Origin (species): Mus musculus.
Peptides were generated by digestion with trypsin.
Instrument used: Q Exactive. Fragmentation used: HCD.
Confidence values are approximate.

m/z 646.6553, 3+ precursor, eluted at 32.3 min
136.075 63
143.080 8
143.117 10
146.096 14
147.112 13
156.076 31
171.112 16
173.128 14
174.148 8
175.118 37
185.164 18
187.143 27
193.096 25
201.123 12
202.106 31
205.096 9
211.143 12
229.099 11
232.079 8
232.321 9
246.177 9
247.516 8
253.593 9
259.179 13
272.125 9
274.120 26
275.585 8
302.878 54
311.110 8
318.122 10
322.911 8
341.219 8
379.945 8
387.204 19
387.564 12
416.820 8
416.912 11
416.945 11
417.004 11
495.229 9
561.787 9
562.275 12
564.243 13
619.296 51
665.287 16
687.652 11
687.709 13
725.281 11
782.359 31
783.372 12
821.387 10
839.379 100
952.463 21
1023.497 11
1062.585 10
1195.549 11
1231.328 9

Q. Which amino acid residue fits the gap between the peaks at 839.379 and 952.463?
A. The step is 113.084; leucine or isoleucine (L/I) has residue mass 113.084 and matches it.

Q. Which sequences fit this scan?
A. AAMLLGSVGDALGYGNIC[Carbamidomethyl]R [99%]

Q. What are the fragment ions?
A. Imm-Y at 136.08; b2 at 143.08; LG-CO internal at 143.12; LG internal at 171.11; y1 at 175.12; VGD internal at 272.13; b3 at 274.12; y2-NH3 at 318.12; b4 at 387.20; y4 at 562.28; y5 at 619.30; y6 at 782.36; y7 at 839.38; y8 at 952.46; y9 at 1023.50; y11 at 1195.55

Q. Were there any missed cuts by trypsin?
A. None present.

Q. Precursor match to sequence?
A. m/z (calc) = 646.6572; error = -3.0 ppm.

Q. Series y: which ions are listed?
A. y1, y4, y5, y6, y7, y8, y9 and y11.

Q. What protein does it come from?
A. Inactive ADP-ribosyltransferase ARH2 (Adprhl1, Q8BGK2), residues 6 to 24.